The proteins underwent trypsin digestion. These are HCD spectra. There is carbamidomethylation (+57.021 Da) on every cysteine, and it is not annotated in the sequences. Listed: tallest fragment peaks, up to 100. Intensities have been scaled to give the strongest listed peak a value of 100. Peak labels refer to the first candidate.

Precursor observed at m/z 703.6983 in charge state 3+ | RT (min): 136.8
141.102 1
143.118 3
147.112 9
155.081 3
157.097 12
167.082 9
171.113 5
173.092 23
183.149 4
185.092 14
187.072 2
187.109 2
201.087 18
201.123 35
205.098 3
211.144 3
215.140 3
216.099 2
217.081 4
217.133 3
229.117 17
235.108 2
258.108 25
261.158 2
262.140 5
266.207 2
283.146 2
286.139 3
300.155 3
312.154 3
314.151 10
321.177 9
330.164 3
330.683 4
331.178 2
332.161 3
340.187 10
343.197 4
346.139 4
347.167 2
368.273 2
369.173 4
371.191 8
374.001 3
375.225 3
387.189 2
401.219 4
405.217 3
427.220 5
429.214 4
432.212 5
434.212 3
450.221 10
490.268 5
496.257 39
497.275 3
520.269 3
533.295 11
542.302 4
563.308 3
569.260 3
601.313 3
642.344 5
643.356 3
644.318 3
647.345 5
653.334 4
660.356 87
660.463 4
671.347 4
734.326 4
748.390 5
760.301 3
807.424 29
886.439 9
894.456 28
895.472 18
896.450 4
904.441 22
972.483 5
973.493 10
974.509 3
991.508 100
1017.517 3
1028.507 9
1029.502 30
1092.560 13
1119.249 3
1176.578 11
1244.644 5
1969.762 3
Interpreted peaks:
143.118 GL-CO internal
147.112 y1
157.097 PS-CO internal
167.082 PS-H2O internal
171.113 GL internal
173.092 a2
183.149 PL-CO internal
185.092 PS internal
187.072 EG internal
201.087 b2
211.144 PL internal
215.140 LT internal
217.081 SE internal
235.108 FS internal
258.108 b3
261.158 LF internal
286.139 TPS internal
300.155 EGL internal
312.154 SEL-H2O internal
314.151 PSF-H2O internal
321.177 y3
330.164 SEL internal
330.683 y6(2+)
332.161 PSF internal
340.187 PLE internal
343.197 a4
371.191 b4
387.189 SELG internal
427.220 PLES internal
429.214 PSFP internal
432.212 y4-H2O
450.221 y4
496.257 y9(2+)
563.308 y5
642.344 y6-H2O
660.356 y6
807.424 y7
886.439 b9-H2O
894.456 y8
904.441 b9
973.493 y9-H2O
991.508 y9
1017.517 b10
1092.560 y10
1244.644 y12-H2O
First choice: AEGLFSELGLTPSFPLESSK [very high]
Calculated mass: 2108.0678 Da
Backbone bonds with an ion: 13 of 19
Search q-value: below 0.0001
From protein: HemG protein (hemG, Q6MHT4)
Position in protein: 63-82
Neutral mass: 2108.073 Da
Residues whose order the peaks leave open: A1-E2, F5-G9